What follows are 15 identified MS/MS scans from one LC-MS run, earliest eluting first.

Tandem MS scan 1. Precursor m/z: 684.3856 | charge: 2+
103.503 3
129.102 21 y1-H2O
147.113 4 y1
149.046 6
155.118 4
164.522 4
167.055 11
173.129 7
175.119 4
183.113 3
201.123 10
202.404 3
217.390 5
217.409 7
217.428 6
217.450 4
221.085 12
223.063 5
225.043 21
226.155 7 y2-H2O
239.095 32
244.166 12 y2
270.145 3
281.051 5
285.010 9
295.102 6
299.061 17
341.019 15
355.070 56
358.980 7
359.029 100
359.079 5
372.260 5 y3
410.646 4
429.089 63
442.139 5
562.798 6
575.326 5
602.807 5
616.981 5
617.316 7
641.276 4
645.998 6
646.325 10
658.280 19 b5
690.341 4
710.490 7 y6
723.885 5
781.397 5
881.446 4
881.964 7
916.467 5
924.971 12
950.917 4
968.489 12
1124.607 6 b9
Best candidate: RQEEDPKIKPK
Reliability: very likely, 90%
Could also be: none
Monoisotopic mass: 1366.7569 Da | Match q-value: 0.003 | Order not shown by the fragments: R1-D5, P6-I8

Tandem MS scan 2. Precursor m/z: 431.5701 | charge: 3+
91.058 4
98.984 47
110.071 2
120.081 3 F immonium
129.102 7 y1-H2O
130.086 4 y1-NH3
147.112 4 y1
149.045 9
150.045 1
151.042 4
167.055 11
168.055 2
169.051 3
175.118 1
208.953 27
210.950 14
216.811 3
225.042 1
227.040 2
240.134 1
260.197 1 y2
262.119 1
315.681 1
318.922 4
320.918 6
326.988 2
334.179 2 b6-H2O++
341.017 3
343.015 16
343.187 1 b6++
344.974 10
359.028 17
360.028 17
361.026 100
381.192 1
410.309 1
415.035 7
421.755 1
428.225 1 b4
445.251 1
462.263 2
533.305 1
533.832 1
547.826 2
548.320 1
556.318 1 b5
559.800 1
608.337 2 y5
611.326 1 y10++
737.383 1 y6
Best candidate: AAREKESFNLK
Reliability: very likely, 90%
Could also be: none
Monoisotopic mass: 1291.6884 Da | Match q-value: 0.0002 | Order not shown by the fragments: A2-E4, S7-N9

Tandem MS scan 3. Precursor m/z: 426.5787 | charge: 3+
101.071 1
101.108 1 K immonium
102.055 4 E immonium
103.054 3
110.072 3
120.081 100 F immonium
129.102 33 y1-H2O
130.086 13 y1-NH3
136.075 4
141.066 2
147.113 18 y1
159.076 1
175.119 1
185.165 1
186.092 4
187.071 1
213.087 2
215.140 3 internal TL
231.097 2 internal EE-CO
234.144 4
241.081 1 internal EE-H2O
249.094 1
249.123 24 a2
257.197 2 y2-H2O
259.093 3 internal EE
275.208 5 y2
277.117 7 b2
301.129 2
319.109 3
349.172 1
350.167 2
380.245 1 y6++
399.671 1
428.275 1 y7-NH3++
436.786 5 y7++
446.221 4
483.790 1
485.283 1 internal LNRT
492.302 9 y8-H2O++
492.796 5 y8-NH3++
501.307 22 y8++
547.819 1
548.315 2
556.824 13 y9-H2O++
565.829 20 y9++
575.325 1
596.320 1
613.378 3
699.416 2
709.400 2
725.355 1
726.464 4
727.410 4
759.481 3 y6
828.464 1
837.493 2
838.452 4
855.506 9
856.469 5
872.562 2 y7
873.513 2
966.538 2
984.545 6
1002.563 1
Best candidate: FEELNRTLKK
Reliability: near certain, 99%
Could also be: none
Monoisotopic mass: 1276.7139 Da | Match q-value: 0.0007 | Order not shown by the fragments: N5-L8

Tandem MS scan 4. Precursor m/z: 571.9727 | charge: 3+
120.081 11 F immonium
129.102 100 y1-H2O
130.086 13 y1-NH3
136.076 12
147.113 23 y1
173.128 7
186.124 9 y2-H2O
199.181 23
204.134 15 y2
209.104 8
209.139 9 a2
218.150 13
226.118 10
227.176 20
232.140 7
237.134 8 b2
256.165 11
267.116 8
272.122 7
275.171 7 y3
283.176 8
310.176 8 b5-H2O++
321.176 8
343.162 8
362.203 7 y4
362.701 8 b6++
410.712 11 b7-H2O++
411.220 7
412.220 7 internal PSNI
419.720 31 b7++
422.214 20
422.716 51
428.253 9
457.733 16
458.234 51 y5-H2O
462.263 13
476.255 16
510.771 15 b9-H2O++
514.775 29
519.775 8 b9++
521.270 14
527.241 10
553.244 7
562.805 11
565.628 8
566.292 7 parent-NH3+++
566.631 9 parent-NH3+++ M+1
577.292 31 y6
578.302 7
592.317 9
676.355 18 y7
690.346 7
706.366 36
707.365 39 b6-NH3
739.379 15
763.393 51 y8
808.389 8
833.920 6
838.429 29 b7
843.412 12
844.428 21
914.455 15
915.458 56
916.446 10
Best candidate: VHRFPSNISVTNSAGK
Reliability: near certain, 99%
Could also be: none
Monoisotopic mass: 1712.8958 Da | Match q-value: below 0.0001 | Order not shown by the fragments: V1-H2, R3-S6, T11-N12

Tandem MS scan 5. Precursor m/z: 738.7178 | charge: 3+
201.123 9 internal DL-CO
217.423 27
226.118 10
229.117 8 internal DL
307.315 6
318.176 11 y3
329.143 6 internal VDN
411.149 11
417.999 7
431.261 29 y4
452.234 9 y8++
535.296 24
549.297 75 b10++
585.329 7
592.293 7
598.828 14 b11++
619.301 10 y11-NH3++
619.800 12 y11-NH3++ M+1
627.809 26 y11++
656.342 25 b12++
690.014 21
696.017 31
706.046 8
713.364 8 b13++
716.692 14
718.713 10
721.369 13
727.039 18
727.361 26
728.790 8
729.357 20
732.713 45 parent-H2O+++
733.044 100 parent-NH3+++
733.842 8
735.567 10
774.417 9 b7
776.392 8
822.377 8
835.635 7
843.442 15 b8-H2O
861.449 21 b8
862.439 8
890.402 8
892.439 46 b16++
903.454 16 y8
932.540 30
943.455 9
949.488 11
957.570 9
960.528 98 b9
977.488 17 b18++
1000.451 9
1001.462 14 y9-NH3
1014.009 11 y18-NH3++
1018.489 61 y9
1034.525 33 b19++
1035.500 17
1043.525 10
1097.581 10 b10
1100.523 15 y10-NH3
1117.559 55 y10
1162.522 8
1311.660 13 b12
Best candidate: GINARYVSVHVDNSRDLGNK
Reliability: near certain, 99%
Could also be: none
Monoisotopic mass: 2213.1301 Da | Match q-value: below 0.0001 | Order not shown by the fragments: G1-V7, S14-D16

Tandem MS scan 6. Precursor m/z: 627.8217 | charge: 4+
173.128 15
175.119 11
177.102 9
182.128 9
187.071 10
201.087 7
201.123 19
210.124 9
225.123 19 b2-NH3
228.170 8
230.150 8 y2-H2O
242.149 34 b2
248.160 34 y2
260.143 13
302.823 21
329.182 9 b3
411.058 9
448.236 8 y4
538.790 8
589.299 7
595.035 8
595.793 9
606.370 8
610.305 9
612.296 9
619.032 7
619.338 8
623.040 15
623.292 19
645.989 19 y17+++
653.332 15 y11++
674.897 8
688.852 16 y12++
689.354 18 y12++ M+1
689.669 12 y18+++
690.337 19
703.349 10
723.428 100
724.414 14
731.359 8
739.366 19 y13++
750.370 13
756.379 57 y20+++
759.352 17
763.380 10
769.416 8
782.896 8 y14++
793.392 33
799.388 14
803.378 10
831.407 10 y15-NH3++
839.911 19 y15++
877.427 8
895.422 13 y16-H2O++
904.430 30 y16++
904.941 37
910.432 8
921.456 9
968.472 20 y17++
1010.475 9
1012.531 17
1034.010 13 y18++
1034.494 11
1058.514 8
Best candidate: LQSLMKENSTATEIRQTEAETK
Reliability: near certain, 99%
Could also be: none
Monoisotopic mass: 2507.2537 Da | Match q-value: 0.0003 | Order not shown by the fragments: L1-Q2, T12-E18, A19-E20, T21-K22

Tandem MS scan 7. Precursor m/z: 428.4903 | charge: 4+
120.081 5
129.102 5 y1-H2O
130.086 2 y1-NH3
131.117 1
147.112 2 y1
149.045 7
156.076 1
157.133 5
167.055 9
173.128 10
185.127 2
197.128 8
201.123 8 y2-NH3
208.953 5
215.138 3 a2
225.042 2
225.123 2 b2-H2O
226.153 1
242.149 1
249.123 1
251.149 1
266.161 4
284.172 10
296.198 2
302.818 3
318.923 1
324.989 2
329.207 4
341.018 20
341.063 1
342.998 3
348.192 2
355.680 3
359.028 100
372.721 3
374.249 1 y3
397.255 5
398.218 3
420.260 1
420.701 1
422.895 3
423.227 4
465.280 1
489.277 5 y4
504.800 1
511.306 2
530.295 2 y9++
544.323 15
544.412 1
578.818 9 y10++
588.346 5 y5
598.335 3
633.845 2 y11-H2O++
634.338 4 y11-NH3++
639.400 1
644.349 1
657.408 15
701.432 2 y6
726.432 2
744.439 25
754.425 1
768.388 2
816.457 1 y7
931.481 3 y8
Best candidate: ELALQPKDDIVDRAK
Reliability: very likely, 90%
Could also be: none
Monoisotopic mass: 1709.9312 Da | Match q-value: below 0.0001 | Order not shown by the fragments: E1-Q5, R13-A14
Probable second peptide in the scan: LSIFIHK (2+), giving y2 284.172, y3 397.255, y4 544.323, y5 657.408, y6 744.439

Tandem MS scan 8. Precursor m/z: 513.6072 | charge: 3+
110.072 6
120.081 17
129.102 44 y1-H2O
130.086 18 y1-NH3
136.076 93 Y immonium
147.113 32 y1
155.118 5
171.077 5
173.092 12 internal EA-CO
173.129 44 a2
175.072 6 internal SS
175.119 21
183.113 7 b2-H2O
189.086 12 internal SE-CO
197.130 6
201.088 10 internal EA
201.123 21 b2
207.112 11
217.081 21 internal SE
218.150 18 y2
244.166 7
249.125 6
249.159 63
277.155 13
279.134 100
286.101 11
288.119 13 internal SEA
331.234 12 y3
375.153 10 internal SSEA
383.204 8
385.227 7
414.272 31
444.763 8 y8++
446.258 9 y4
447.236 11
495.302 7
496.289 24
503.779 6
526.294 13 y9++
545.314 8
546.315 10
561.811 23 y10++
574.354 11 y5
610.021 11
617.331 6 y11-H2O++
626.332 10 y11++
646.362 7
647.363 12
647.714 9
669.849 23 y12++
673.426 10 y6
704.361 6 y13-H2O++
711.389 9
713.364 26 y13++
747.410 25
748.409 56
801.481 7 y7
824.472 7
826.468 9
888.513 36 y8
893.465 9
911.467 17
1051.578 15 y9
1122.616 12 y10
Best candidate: LSSEAYSQVKDLAK
Reliability: near certain, 99%
Could also be: none
Monoisotopic mass: 1537.7988 Da | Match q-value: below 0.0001 | Order not shown by the fragments: none
Probable second peptide in the scan: LYTTMPVAK (2+), giving b2 277.155, y4 414.272, y5 545.314, y6 646.362, y7 747.410

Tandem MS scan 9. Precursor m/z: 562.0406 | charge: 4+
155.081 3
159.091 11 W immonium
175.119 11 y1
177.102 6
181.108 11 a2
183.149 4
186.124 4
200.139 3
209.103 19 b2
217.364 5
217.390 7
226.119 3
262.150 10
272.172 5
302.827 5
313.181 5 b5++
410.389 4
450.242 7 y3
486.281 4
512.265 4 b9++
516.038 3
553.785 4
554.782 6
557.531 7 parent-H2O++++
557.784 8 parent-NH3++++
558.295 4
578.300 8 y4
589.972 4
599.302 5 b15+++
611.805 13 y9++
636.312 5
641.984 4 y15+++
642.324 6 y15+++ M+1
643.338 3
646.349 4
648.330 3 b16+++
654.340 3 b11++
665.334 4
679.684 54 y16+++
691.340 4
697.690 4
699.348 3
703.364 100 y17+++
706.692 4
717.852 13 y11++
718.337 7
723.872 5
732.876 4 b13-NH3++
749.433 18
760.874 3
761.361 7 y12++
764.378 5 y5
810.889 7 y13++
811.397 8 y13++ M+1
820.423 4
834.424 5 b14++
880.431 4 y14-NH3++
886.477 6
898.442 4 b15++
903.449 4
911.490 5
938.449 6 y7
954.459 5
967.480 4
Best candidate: HAIFRVSPDRQSSWQFQR
Reliability: near certain, 99%
Could also be: none
Monoisotopic mass: 2244.1301 Da | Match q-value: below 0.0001 | Order not shown by the fragments: F4-R5, P8-D9, R10-Q11

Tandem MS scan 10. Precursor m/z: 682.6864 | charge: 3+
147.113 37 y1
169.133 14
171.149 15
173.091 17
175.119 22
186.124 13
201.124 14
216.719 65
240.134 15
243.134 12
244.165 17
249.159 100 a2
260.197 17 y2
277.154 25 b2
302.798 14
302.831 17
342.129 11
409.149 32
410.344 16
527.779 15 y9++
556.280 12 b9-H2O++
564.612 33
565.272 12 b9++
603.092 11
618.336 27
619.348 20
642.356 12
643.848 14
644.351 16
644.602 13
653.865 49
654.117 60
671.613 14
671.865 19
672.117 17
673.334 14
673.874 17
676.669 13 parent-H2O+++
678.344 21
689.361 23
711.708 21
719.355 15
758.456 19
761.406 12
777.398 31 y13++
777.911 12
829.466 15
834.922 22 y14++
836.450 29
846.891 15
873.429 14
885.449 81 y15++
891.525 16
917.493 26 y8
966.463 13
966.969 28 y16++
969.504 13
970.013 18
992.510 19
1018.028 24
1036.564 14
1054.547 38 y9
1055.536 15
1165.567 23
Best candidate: LYTDLEEKHEASELQIK
Reliability: near certain, 99%
Could also be: none
Monoisotopic mass: 2045.0317 Da | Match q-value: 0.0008 | Order not shown by the fragments: L5-K8, E10-Q15

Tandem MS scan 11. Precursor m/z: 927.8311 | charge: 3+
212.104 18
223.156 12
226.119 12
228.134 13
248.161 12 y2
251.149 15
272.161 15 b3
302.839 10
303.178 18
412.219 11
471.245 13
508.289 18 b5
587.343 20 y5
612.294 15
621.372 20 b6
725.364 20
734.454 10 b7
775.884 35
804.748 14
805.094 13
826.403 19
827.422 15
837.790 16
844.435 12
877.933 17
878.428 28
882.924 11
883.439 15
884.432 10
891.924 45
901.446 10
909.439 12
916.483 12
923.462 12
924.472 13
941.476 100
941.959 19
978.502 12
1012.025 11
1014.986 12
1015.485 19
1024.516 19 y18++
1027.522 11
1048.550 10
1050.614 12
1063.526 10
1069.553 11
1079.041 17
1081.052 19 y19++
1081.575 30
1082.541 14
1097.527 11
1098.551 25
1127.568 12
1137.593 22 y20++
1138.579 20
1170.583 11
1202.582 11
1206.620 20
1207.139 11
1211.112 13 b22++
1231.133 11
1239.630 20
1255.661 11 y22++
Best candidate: SAIVHLINYQDDAELATRALPELTK
Reliability: very likely, 90%
Could also be: none
Monoisotopic mass: 2780.4709 Da | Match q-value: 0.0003 | Order not shown by the fragments: S1-I3, V4-H5, N8-L20, P21-E22, T24-K25

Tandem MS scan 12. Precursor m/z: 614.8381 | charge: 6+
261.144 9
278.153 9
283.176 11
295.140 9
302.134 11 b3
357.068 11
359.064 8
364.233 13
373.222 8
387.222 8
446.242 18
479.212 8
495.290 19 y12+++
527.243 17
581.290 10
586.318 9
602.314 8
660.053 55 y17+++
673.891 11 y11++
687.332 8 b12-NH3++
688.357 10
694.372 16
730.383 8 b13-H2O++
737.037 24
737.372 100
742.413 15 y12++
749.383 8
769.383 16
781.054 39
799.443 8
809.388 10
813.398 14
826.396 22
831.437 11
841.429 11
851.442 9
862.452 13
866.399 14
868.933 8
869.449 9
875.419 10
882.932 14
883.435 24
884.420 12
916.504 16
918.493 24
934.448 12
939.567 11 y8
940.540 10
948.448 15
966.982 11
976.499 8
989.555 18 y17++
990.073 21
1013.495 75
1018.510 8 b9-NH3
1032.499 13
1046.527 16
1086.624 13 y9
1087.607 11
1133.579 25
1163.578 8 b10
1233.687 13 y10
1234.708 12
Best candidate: VSDIYLSKEQINSQTPGNLLHLFFTNVRPPKK
Reliability: very likely, 90%
Could also be: none
Monoisotopic mass: 3682.9835 Da | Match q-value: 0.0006 | Order not shown by the fragments: V1-D3, I4-Q10, I11-T15, P16-L20, T25-K32

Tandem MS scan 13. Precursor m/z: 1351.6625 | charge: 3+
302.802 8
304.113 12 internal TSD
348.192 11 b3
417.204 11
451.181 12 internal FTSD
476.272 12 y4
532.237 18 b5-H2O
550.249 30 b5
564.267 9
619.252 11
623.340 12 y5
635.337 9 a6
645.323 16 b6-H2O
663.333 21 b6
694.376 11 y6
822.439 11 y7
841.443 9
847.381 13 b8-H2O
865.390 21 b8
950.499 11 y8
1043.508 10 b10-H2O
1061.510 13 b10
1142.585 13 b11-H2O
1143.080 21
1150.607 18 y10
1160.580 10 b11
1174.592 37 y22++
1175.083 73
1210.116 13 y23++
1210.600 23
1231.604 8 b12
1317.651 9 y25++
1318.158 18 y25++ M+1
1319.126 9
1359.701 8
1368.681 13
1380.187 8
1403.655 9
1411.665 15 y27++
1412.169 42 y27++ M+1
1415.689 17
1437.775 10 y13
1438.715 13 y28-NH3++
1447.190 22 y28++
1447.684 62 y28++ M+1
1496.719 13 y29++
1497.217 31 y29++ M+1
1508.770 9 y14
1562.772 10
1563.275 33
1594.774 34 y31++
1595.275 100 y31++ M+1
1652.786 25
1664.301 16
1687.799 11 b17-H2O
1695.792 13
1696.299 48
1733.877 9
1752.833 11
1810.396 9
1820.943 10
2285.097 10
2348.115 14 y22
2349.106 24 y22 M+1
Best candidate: VFTSDISDPVVASTSQAPGM[Oxidation]NLSHSASSLSLQQAFSELK
Reliability: very likely, 90%
Could also be: none
Monoisotopic mass: 4051.9685 Da | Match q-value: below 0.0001 | Order not shown by the fragments: V1-T3, S4-D5, S7-D8, P9-V10, S13-T14, S15-Q16, P18-S25, S27-L29, S30-L31, S36-K39

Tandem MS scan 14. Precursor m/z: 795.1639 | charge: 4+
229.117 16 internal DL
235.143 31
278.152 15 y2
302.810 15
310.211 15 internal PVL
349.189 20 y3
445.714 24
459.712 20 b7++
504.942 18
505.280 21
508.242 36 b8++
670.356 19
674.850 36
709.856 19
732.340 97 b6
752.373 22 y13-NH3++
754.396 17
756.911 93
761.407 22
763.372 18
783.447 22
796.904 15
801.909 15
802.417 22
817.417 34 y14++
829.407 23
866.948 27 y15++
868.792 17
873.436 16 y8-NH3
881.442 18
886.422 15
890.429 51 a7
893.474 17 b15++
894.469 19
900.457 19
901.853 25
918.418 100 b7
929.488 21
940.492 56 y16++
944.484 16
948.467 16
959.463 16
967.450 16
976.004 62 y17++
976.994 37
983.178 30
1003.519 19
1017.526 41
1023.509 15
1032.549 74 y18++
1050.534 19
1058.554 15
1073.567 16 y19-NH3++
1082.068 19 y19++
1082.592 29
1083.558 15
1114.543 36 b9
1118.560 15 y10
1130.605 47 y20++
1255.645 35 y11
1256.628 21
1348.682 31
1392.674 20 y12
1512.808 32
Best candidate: GERNFQWPVLAFVIQHHDLEGLEIAMK
Reliability: near certain, 99%
Could also be: none
Monoisotopic mass: 3176.6230 Da | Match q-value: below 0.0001 | Order not shown by the fragments: G1-Q6, I14-Q15, D18-I24, M26-K27

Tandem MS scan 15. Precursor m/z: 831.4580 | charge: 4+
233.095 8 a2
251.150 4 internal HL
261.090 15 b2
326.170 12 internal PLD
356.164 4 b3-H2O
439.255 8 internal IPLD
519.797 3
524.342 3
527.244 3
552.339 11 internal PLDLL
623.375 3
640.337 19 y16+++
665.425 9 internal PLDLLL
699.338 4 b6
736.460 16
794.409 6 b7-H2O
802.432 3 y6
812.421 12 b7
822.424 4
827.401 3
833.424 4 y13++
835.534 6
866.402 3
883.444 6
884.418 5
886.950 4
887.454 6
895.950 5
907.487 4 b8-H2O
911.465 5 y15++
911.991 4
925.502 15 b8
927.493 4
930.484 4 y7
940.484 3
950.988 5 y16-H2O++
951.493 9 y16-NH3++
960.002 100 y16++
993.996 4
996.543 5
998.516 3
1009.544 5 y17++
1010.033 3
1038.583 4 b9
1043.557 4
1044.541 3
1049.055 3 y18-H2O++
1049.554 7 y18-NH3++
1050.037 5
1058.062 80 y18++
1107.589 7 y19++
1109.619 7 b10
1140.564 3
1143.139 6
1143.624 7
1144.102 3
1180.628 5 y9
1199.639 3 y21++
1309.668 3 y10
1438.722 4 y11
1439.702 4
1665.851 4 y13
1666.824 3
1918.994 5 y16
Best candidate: EMIPLDLLLAVPVPGVNIEEHLQLRQEEK
Reliability: near certain, 99%
Could also be: none
Monoisotopic mass: 3321.8006 Da | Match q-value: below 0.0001 | Order not shown by the fragments: E1-M2, I3-D6, G15-V16, N17-I18, H21-L22, L24-K29

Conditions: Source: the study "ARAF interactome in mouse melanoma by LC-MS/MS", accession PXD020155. Sample organism: Mus musculus. NP40 lysis; anti-ARAF immunoprecipitation with protein-A magnetic beads; on-bead trypsin/LysC digestion; C18 StageTip desalting; nanoLC on a 50 cm C18 column; Q Exactive HF-X, data-dependent top-20 HCD, label-free. Sample conditions: strain: NRAS-mutated mouse melanoma cells; material: cultured melanoma cells; medium: HAM F-12 with 10% fetal bovine serum; extract: anti-ARAF immunoprecipitation, on-bead tryptic digest. Cleaved with trypsin. Which instrument and fragmentation? Q Exactive HF-X and HCD.